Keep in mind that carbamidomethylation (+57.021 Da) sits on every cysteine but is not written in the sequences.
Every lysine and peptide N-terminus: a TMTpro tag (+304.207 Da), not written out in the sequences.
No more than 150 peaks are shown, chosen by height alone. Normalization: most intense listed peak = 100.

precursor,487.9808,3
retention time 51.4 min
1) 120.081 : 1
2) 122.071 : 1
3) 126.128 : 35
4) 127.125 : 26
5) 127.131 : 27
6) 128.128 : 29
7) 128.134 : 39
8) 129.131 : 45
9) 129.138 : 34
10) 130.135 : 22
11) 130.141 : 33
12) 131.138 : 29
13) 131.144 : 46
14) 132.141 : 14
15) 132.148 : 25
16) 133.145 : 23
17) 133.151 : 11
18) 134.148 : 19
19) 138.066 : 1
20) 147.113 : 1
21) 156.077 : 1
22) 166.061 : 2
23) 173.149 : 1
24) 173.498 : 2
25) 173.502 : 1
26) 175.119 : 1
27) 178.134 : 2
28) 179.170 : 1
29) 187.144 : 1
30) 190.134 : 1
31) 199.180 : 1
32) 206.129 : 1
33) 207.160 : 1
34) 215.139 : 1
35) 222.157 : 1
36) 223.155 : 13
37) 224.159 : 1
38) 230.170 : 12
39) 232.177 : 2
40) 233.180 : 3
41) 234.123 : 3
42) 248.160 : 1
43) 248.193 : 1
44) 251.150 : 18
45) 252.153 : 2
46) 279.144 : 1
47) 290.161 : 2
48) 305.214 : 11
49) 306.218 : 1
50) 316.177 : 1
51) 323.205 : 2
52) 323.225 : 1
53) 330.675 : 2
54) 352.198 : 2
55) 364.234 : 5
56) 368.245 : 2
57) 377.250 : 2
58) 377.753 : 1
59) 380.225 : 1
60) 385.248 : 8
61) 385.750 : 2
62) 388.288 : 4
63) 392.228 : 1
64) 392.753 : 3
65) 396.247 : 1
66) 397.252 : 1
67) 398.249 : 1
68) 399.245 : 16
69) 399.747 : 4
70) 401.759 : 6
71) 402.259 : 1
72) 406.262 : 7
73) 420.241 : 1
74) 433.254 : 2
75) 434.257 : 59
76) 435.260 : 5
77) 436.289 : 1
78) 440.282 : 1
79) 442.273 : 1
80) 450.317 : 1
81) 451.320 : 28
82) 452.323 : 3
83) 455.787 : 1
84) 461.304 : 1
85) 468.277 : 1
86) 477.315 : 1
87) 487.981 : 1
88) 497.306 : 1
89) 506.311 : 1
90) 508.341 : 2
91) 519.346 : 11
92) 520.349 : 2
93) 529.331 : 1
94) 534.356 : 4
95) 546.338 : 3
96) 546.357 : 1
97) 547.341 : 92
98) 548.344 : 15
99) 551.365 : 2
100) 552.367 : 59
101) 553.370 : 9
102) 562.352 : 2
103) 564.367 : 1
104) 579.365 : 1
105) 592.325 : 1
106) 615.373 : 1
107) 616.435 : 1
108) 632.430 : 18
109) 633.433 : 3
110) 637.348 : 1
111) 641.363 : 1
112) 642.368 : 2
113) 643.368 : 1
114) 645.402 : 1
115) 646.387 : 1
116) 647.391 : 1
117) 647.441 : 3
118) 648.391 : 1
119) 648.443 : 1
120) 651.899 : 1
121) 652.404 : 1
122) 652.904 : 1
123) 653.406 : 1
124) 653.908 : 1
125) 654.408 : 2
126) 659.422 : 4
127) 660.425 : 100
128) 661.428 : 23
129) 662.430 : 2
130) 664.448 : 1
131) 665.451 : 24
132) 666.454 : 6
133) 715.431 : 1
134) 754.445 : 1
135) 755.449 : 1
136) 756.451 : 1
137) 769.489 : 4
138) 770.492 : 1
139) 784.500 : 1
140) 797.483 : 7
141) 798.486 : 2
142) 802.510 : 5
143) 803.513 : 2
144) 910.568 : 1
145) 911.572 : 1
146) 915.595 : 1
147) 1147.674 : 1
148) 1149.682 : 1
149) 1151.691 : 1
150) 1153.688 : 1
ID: ELLHLTK [99%]
Monoisotopic mass: 1460.9212 Da; Share of listed intensity explained: 89%; Backbone bonds with an ion: 6 of 6; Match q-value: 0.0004; Source protein: WD repeat, SAM and U-box domain-containing protein 1 (Wdsub1, Q5FVN8); Protein's organism: Rattus norvegicus
Interpreted peaks:
451.320: y1
552.367: y2
665.451: y3
802.510: y4
401.759: y4++
915.595: y5
434.257: b1
547.341: b2
660.425: b3
797.483: b4
399.245: b4++
910.568: b5
455.787: b5++
506.311: b6++
534.356: y2-H2O
647.441: y3-H2O
784.500: y4-H2O
392.753: y4-H2O++
529.331: b2-H2O
497.306: b6-H2O++
406.262: a1
519.346: a2
632.430: a3
769.489: a4
487.981: prec+++
187.144: internal-LT-CO
215.139: internal-LT
223.155: internal-LH-CO
251.150: internal-LH
352.198: internal-HLT
364.234: internal-LLH
477.315: internal-LLHL
305.214: cleaved tag
126.128: reporter ion
127.125: reporter ion
127.131: reporter ion
128.128: reporter ion
128.134: reporter ion
129.131: reporter ion
129.138: reporter ion
130.135: reporter ion
130.141: reporter ion
131.138: reporter ion
131.144: reporter ion
132.141: reporter ion
132.148: reporter ion
133.145: reporter ion
133.151: reporter ion
134.148: reporter ion
224.159: internal-LH-CO isotope
252.153: internal-LH isotope
306.218: cleaved tag isotope
399.747: b4++ isotope
402.259: y4++ isotope
435.260: b1 isotope
452.323: y1 isotope
520.349: a2 isotope
548.344: b2 isotope
553.370: y2 isotope
633.433: a3 isotope
648.443: y3-H2O isotope
661.428: b3 isotope
662.430: b3 2nd isotope
666.454: y3 isotope
770.492: a4 isotope
798.486: b4 isotope
803.513: y4 isotope
911.572: b5 isotope

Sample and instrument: The sample was taken from Rattus norvegicus. Conditions of this sample: material: whole brain. The protease here was trypsin. The instrument was Orbitrap Fusion, and the fragmentation method was HCD.